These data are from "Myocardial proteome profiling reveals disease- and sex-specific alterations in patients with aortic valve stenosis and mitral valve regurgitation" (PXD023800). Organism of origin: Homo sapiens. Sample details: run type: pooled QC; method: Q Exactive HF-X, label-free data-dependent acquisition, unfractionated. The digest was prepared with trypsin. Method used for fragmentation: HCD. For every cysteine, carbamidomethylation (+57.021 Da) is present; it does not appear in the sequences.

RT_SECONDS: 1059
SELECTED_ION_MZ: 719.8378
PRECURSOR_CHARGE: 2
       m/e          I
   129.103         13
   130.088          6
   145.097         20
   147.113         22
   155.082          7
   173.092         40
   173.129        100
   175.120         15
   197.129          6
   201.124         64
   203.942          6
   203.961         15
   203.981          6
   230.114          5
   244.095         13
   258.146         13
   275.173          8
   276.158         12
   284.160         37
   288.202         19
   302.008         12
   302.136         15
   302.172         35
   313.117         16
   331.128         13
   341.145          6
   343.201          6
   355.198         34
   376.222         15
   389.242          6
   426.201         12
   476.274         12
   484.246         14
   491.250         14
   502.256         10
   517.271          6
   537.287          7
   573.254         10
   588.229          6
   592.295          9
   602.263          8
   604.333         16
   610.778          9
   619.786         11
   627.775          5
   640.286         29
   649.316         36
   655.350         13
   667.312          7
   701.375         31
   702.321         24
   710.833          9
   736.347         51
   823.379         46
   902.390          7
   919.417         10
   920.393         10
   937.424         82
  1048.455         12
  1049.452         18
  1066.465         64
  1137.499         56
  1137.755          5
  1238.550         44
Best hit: SLTAENSSGTDTQK - confident
Mods: none
Mass error: +1.9 ppm
Backbone bonds with an ion: 12 of 13
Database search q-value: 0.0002
Taxon: Homo sapiens
Precursor neutral mass: 1437.661 Da
Stretches of unproven order: S1-L2
Ion assignments:
| m/z | ion |
|---|---|
| 129.10 | y1-H2O |
| 130.09 | y1-NH3 |
| 145.10 | internal-TA-CO |
| 147.11 | y1 |
| 155.08 | internal-TA-H2O |
| 173.09 | internal-TA |
| 173.13 | a2 |
| 201.12 | b2 |
| 230.11 | internal-TQ |
| 244.10 | internal-EN |
| 258.15 | y2-NH3 |
| 275.17 | y2 |
| 284.16 | b3-H2O |
| 302.14 | internal-TAE |
| 302.17 | b3 |
| 313.12 | internal-ENS-H2O |
| 331.13 | internal-ENS |
| 355.20 | b4-H2O |
| 376.22 | y3 |
| 484.25 | b5-H2O |
| 491.25 | y4 |
| 502.26 | b5 |
| 592.30 | y5 |
| 610.78 | y12-H2O++ |
| 619.79 | y12++ |
| 649.32 | y6 |
| 667.31 | y13-H2O++ |
| 710.83 | prec-H2O++ |
| 736.35 | y7 |
| 823.38 | y8 |
| 919.42 | y9-H2O |
| 920.39 | y9-NH3 |
| 937.42 | y9 |
| 1048.46 | y10-H2O |
| 1049.45 | y10-NH3 |
| 1066.47 | y10 |
| 1137.50 | y11 |
| 1238.55 | y12 |